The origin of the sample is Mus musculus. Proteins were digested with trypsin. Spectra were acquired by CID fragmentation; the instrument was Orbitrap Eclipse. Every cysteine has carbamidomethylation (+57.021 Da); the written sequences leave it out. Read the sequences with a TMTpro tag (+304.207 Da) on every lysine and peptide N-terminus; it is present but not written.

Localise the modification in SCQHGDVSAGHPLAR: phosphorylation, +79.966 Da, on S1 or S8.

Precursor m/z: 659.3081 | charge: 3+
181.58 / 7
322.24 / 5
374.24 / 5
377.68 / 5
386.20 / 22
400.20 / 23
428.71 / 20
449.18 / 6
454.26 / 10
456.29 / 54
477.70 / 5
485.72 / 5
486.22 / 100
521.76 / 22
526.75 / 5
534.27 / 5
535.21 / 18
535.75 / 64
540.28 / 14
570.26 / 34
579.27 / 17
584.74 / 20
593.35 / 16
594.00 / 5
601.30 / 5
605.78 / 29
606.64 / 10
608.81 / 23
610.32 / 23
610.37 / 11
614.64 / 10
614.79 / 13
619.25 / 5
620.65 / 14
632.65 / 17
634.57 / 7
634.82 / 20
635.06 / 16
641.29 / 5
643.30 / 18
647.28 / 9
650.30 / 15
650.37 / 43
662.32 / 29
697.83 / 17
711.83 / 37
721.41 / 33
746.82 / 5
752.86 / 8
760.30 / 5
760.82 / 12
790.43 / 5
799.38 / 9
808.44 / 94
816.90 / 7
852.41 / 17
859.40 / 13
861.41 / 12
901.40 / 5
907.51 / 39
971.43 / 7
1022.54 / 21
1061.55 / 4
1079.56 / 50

It is on S1, making the peptide S(+79.97)CQHGDVSAGHPLAR. Checked against y8 at 808.44, y9 at 907.51 and y11 at 1079.56: S1 fits, no fit for S8.

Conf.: 0.99
Labelled peaks:
400.20 b4-H3PO4++
428.71 b5-H3PO4++
449.18 b4++
454.26 y9++
456.29 y4
486.22 b6-H3PO4++
534.27 b2-H3PO4
535.21 b6++
535.75 b7-H3PO4++
540.28 y11++
579.27 b8-H3PO4++
584.74 b7++
593.35 y5
608.81 y12++
614.79 b9-H3PO4++
619.25 b8-H2O++
643.30 b10-H3PO4++
650.37 y6
662.32 b3-H3PO4
711.83 b11-H3PO4++
721.41 y7
752.86 y14++
760.30 b3
760.82 b11++
790.43 y8-H2O
799.38 b4-H3PO4
808.44 y8
816.90 b13-H3PO4++
852.41 b14-H3PO4++
901.40 b14++
907.51 y9
971.43 b6-H3PO4
1022.54 y10
1061.55 y11-H2O
1079.56 y11